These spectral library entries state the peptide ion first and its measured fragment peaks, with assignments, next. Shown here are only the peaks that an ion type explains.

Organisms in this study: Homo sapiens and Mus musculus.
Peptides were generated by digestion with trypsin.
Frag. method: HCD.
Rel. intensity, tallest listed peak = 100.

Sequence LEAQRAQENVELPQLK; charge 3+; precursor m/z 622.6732
129.102  19 y1-H2O, 130.086  9 y1-NH3, 147.113  20 y1
200.103  5 int(AQ), 215.139  71 a2, 226.119  25 int(PQ)
243.133  43 b2, 260.196  15 y2, 339.205  15 int(LPQ)
485.309  70 y4, 520.763  11 b9(2+), 570.289  9 b10(2+)
598.403  19 y5, 709.416  6 y6-H2O, 712.896  5 y12(2+)
727.437  38 y6, 776.920  7 y13(2+), 795.406  6 b14-NH3(2+)
797.423  11 b7, 803.430  6 y14-H2O(2+), 803.930  24 y14-NH3(2+)
812.444  100 y14(2+), 826.506  13 y7, 867.963  7 y15-H2O(2+)
868.455  18 y15-NH3(2+), 876.967  41 y15(2+), 926.474  13 b8
940.546  10 y8, 1040.508  21 b9, 1111.580  8 a10
1139.576  28 b10, 1268.624  18 b11
Assignment confidence: high, 99%

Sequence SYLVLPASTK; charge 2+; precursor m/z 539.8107
129.102  42 y1-H2O, 130.086  16 y1-NH3, 136.076  42 imm Y
147.113  29 y1, 169.097  7 int(PA), 185.165  13 int(LV-CO)
213.160  11 int(LV), 223.107  100 a2, 248.161  12 y2
251.103  38 b2, 335.192  9 y3, 364.187  22 b3
485.273  9 y5-H2O, 503.283  61 y5, 616.367  45 y6
655.377  15 b6-H2O, 715.436  35 y7, 828.519  39 y8
Assignment confidence: high, 99%

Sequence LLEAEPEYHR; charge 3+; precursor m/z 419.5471
110.071  12 imm H, 136.075  33 imm Y, 175.119  47 y1
199.180  66 a2, 227.175  12 b2, 312.178  10 y2
314.172  11 int(LEA), 351.171  58 y5(2+), 406.687  19 y6-H2O(2+)
409.245  10 b4-H2O, 475.242  21 y3, 604.285  12 y4
701.336  100 y5, 830.380  15 y6, 901.413  19 y7
Assignment confidence: high, 99%

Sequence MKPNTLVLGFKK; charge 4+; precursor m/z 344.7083
120.081  19 imm F, 129.102  100 y1-H2O, 130.086  9 y1-NH3
147.113  13 y1, 240.154  8 y4(2+), 257.197  5 y2-H2O
275.207  17 y2, 295.141  4 int(PNT-H2O), 296.696  20 y5(2+)
313.148  7 int(PNT), 314.207  4 int(TLV), 422.277  9 y3
426.233  5 int(PNTL), 441.245  11 int(KPNT), 479.297  76 y4
572.284  5 b5, 592.381  62 y5, 691.450  13 y6
Assignment confidence: high, 99%

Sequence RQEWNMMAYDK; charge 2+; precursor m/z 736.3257
129.102  42 y1-H2O, 130.086  29 y1-NH3, 136.075  62 imm Y
147.113  56 y1, 207.112  5 int(AY-CO), 235.106  3 int(AY)
244.129  10 y2-H2O, 245.112  4 y2-NH3, 262.139  60 y2
279.096  5 int(YD), 350.135  5 int(AYD), 357.669  6 b5(2+)
414.210  9 b3, 423.189  12 b6(2+), 425.203  40 y3
488.707  5 b7(2+), 496.240  27 y4, 524.229  5 b8(2+)
600.286  6 b4, 627.281  10 y5, 714.331  32 b5
727.319  11 prec-H2O(2+), 727.812  25 prec-NH3(2+), 817.377  15 a6
828.345  6 b6-NH3, 845.371  64 b6, 948.415  26 a7
959.377  6 b7-NH3, 976.412  52 b7, 1019.453  44 a8
1030.418  9 b8-NH3, 1047.447  100 b8, 1058.449  5 y8
1182.515  39 a9, 1187.488  3 y9, 1193.478  4 b9-NH3
1210.512  48 b9, 1308.505  8 b10-NH3, 1325.539  78 b10
Assignment confidence: high, 99%